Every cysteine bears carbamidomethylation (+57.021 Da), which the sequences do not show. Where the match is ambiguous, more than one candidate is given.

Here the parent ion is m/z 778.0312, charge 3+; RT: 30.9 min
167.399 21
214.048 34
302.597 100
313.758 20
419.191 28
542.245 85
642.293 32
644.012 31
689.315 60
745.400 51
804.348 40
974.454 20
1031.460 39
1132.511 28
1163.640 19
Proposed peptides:
  RTPDHETYTVTGAVDGAADEAR (0.90)
Modifications: none
Elemental formula: C96H150N30O38
Calculated monoisotopic mass: 2331.0727 Da
Matched intensity: 55%
Bond coverage: 6 of 21
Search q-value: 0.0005
Protein: Eisosome protein 1 (ASPBRDRAFT_45014, A0A1L9UGF9)
Position in protein: 515-536
Organism: Aspergillus brasiliensis
Order not fixed by the main ion series: R1-T7, Y8-V10, A13-V14, G16-R22
Assigned peaks:
ion	m/z
b7^2	419.191
b9-H2O^2	542.245
b11-H2O^2	642.293
y7	689.315
y8	804.348
y10	974.454
y11	1031.460
y12	1132.511

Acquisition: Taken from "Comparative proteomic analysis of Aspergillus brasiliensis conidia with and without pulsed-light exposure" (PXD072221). This one is from Aspergillus brasiliensis CBS 101740. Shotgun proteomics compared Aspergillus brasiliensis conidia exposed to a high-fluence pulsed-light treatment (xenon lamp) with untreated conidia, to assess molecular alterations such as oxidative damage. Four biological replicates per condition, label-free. Experimental condition: strain: CBS 101740; material: conidia; treatment: untreated control; dose: 0 J/cm2. The proteins had been digested by trypsin. Analysis was carried out on Q Exactive HF.